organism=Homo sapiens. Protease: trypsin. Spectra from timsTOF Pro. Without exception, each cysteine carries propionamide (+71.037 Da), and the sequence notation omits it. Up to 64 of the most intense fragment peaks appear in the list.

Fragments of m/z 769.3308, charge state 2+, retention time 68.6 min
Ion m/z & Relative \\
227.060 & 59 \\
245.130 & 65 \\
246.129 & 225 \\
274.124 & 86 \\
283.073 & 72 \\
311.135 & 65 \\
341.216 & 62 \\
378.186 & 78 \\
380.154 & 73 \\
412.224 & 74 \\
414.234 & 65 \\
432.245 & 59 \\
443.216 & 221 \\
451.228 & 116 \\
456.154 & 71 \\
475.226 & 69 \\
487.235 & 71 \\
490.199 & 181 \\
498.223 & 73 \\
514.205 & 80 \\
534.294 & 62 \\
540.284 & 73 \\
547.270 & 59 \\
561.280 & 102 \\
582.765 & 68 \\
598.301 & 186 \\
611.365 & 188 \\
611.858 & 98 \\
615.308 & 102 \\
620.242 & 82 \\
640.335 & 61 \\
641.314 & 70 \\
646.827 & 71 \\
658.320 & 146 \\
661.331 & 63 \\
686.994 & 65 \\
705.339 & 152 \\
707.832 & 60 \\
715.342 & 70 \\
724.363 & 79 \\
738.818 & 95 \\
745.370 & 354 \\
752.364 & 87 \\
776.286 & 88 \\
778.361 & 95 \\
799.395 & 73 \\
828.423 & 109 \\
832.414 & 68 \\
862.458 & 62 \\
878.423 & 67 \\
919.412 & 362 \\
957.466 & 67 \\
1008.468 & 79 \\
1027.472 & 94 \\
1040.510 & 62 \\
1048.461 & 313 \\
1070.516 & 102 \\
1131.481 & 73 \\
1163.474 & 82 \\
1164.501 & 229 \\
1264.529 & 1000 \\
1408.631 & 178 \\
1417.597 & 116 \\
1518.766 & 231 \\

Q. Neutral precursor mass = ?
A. A neutral mass of 1536.647 Da follows from (m/z − 1.00728) × 2.

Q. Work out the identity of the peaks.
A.
| m/z | ion |
|---|---|
| 451.228 | y(3) +FER |
| 598.301 | y(4) +F |
| 745.370 | y(5) +F |
| 919.412 | y(6) +C |
| 1048.461 | y(7) +E |
| 1163.474 | y(8) +D |
| 1264.529 | y(9) +T |
| 274.124 | b(2) +CV |
| 490.199 | b(4) +TD |
| 246.129 | a(2) |

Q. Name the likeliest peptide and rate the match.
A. CVTDECFFFER
Match confidence: high, 99%

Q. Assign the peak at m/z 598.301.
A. What appears at m/z 598.301 is y(4), namely the last 4 residues (FFER), charge 1+.

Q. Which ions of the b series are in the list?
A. b2 and b4.